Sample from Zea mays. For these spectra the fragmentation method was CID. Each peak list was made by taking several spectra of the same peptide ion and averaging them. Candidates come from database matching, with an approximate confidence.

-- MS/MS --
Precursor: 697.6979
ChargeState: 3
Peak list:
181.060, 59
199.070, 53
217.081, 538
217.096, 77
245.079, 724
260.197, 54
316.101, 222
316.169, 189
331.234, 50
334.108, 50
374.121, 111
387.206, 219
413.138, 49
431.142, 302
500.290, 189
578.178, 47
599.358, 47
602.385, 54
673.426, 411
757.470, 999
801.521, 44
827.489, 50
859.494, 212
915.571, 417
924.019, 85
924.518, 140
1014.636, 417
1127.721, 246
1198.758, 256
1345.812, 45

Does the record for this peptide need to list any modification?
Yes, oxidation on M5.

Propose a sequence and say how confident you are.
DEEGM[+15.9949]PAFALVNKATGLAIK (99%)

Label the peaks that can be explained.
217.081  a2
245.079  b2
260.197  y2
316.101  int. EGM[+15.9949]-H2O
316.169  int. PAF
331.234  y3
334.108  int. EGM[+15.9949]
374.121  b3
387.206  int. PAFA
413.138  b4-H2O
431.142  b4
500.290  int. PAFAL
578.178  b5
599.358  int. PAFALV
602.385  y6
673.426  y7
757.470  y15 2+
801.521  y8
827.489  y17-CH4SO 2+
859.494  y17 2+
915.571  y9
924.019  y18 2+
924.518  y18 2+ 13C
1014.636  y10
1127.721  y11
1198.758  y12
1345.812  y13

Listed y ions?
y2, y3, y6, y7, y8, y9, y10, y11, y12, y13, y15, y17 and y18.

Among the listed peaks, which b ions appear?
b2, b3, b4 and b5.

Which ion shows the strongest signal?
The ion observed at m/z 757.470 is y15 2+. It represents the last 15 residues (PAFALVNKATGLAIK), charge 2+.